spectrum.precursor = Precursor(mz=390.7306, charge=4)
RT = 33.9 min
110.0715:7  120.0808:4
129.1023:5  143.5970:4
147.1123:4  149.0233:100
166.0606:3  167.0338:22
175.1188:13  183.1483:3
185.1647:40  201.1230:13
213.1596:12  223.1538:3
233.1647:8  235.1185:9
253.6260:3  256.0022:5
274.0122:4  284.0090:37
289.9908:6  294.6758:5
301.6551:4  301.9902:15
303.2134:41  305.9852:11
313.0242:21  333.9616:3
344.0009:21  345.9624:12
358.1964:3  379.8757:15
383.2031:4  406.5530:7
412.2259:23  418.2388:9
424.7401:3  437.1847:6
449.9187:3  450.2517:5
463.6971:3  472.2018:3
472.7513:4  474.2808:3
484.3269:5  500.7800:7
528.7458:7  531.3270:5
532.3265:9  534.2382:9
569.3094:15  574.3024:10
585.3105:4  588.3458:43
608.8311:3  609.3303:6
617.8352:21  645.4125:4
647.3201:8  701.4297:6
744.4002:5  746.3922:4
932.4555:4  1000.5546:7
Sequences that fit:
* IVLPHGNQLGIDKR - 0.99
Mods: none | Monoisotopic mass: 1558.8944 Da | Error: -0.7 ppm | Explained intensity: 41% | From protein: Grainyhead-like protein 1 homolog (GRHL1, Q9NZI5) | Location: 122-135 | Species: Homo sapiens
Ions assigned: 110.0715 -> Imm-H, 143.5970 -> y2-NH3++, 175.1188 -> y1, 185.1647 -> a2, 213.1596 -> b2, 294.6758 -> y5++, 303.2134 -> y2, 379.8757 -> y10+++, 412.2259 -> y11+++, 418.2388 -> y3, 449.9187 -> y12+++, 450.2517 -> y12+++ M+1, 500.7800 -> y9++, 531.3270 -> y4, 534.2382 -> internal PHGNQ, 569.3094 -> y10++, 588.3458 -> y5, 608.8311 -> y11-H2O++, 617.8352 -> y11++, 701.4297 -> y6, 1000.5546 -> y9

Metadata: The origin of the sample is Homo sapiens. MS/MS fragmentation: HCD.